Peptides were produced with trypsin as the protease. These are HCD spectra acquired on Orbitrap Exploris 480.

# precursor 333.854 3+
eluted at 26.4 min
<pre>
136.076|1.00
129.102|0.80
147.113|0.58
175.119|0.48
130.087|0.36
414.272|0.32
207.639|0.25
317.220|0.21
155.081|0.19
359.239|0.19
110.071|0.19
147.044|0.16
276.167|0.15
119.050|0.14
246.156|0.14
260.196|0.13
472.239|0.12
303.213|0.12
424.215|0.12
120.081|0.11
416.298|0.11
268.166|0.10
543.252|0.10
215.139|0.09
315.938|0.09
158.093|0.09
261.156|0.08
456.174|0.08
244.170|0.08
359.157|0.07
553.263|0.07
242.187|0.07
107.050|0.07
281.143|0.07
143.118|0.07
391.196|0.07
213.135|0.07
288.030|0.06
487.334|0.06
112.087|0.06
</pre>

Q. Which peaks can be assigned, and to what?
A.
y1-H2O	129.102
y1-NH3	130.087
y1	147.113
y4++	207.639
b2	242.187
y2	260.196
int(PGL)	268.166
y3	317.220
int(KDD)	359.157
y4	414.272
b4	472.239

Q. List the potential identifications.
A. IKDDNPGLK (confidence 0.99)